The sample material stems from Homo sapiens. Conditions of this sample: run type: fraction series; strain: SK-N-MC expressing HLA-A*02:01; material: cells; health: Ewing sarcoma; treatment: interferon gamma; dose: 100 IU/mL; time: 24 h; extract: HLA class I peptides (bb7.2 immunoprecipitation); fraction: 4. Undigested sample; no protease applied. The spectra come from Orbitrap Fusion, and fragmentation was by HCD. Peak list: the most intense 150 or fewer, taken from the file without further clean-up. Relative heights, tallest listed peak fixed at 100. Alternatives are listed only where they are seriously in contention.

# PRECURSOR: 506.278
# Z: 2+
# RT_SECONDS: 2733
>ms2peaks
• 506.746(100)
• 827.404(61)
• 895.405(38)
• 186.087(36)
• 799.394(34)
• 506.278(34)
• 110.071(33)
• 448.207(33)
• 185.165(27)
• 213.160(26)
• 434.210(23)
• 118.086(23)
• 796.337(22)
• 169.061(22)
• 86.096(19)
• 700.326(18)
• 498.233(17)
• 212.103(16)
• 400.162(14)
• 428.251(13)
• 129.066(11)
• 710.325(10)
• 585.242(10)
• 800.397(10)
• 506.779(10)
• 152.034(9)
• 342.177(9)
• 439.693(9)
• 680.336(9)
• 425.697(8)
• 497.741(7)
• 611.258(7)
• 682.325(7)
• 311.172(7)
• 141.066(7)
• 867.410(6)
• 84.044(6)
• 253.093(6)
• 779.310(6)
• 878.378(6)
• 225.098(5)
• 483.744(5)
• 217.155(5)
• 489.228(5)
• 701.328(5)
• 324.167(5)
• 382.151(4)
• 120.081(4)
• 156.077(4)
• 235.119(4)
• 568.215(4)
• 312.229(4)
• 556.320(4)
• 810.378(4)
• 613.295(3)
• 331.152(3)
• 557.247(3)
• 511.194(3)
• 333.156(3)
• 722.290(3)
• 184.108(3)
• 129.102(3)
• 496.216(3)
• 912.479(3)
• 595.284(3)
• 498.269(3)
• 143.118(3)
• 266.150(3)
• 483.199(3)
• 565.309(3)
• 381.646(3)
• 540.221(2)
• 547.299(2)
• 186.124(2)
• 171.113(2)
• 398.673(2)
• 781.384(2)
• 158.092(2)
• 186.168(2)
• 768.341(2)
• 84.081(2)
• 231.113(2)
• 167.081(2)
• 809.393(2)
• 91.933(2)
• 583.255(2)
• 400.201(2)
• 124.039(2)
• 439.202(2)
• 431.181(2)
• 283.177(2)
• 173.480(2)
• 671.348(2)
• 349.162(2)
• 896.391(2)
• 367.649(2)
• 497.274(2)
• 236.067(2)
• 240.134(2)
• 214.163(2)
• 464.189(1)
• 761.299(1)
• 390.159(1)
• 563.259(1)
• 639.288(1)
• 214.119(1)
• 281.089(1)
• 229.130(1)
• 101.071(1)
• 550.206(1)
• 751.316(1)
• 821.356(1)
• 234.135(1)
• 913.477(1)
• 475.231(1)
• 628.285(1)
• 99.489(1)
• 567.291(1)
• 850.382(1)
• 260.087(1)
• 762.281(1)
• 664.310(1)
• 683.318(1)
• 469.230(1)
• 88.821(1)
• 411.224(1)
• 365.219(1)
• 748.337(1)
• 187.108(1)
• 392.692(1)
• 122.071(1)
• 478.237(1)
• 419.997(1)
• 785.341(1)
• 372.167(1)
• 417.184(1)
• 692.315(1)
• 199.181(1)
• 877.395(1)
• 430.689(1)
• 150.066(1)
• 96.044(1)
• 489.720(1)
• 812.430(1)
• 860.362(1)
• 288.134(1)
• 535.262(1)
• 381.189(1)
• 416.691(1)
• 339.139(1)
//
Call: VLVSDGVHSV 99%
Cleavages seen: 7 of 9
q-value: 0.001
From protein: Cadherin EGF LAG seven-pass G-type receptor 2 (CELSR2, Q9HCU4)
Species: Homo sapiens
Neutral mass: 1010.541 Da
Matched peaks: y8 = 799.394, prec^2 = 506.278, immonium H = 110.071, a2 = 185.165, b2 = 213.160, y1 = 118.086, immonium L/I = 86.096, y7 = 700.326, y8 13C = 800.397, prec^2 13C = 506.779, y3 = 342.177, y7 13C = 701.328, y3-H2O = 324.167, b3 = 312.229, y6 = 613.295, y9 = 912.479, y6-H2O = 595.284, y5 = 498.269, y8-H2O = 781.384, a2 13C = 186.168, y8^2 = 400.201, prec-H2O^2 = 497.274, b2 13C = 214.163, y9 13C = 913.477, int. SDG = 260.087, y2-H2O = 187.108, int. GVHS = 381.189
Probable second peptide in the scan: GQFDHPNVV (2+), giving b2 = 186.087, y2 = 217.155, b3 = 333.156, y4 = 428.251, y5 = 565.309, b5 = 585.242, y6 = 680.336, b7 = 796.337, y7 = 827.404, b8 = 895.405